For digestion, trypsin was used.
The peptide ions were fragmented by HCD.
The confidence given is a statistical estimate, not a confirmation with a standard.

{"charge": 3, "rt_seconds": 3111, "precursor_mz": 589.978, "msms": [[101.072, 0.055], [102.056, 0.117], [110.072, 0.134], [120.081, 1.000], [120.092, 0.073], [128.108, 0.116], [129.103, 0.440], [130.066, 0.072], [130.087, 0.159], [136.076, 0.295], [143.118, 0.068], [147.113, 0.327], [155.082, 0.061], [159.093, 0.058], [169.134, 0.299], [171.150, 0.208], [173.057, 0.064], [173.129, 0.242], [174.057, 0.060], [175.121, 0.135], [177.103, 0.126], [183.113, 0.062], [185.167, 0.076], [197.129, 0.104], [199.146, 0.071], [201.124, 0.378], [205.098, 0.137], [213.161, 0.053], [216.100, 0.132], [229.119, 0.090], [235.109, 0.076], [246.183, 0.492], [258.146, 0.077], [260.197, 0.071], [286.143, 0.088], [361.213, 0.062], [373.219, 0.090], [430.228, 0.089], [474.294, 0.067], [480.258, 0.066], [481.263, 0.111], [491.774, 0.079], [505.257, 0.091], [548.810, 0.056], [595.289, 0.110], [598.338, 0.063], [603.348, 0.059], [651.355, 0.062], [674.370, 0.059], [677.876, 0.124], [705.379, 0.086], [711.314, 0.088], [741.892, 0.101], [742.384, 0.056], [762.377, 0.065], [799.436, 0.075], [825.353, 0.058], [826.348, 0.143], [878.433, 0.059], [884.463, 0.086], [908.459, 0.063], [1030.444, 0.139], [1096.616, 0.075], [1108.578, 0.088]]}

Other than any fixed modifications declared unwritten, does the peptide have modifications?
Modifications to report: none.

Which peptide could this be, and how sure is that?
DGLEGTVKEDHILDVK
Estimated probability: 99%

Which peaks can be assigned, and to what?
{"246.183": "y2", "129.103": "y1-H2O", "147.113": "y1", "130.087": "y1-NH3", "110.072": "imm H", "102.056": "imm E", "741.892": "y13++", "286.143": "b3", "884.463": "parent++", "258.146": "a3", "1096.616": "y9", "474.294": "y4", "173.057": "b2", "598.338": "y10++", "361.213": "y3", "548.810": "y9++"}

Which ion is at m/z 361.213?
The m/z 361.213 peak is y3, meaning the last 3 residues (DVK), charge 1+.